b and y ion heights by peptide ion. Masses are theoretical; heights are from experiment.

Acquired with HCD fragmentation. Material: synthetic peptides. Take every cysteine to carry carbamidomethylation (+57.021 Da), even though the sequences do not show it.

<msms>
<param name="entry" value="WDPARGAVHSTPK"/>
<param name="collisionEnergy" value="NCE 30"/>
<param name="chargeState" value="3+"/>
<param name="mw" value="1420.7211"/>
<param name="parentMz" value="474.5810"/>
<mass_to_charge>147.113 244.166 285.156 302.114 345.213 432.245 495.749 512.288 560.815 569.304 618.328 638.315 754.363 796.431 853.432</mass_to_charge>
<ab>0.078 0.312 0.032 0.077 0.043 0.044 0.018 0.021 1.000 0.030 0.243 0.020 0.007 0.005 0.022</ab>
<ion>"y1" "y2" "y5 2+" "b2" "y3" "y4" "b9 2+" "y10 2+" "y11 2+" "y5" "y12 2+" "b12 2+" "b7" "y8" "b8"</ion>
</msms>

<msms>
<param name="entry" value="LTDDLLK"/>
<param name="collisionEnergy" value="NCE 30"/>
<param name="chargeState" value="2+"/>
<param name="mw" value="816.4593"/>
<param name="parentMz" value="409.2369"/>
<mass_to_charge>147.113 215.139 260.197 373.281 445.193 488.308 558.277 603.335 704.383</mass_to_charge>
<ab>0.287 0.135 0.193 0.091 0.165 0.118 0.028 0.485 1.000</ab>
<ion>"y1" "b2" "y2" "y3" "b4" "y4" "b5" "y5" "y6"</ion>
</msms>

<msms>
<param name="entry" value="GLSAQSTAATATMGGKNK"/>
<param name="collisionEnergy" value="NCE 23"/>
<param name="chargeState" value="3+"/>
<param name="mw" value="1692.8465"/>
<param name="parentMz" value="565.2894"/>
<mass_to_charge>131.081 147.113 171.113 258.145 261.156 329.182 368.195 454.237 457.241 489.755 525.274 544.273 575.798 619.314 634.334 683.343 718.862 735.382 762.378 806.419 907.467 978.504 1049.541 1150.589</mass_to_charge>
<ab>0.019 0.004 0.146 0.070 0.006 0.027 0.006 0.005 0.018 0.012 0.026 0.022 0.059 0.307 0.016 0.363 0.277 0.020 1.000 0.014 0.014 0.015 0.006 0.003</ab>
<ion>"y2 2+" "y1" "b2" "b3" "y2" "b4" "y7 2+" "y9 2+" "b5" "y10 2+" "y11 2+" "b6" "y12 2+" "y13 2+" "y6" "y14 2+" "y15 2+" "y7" "y16 2+" "y8" "y9" "y10" "y11" "y12"</ion>
</msms>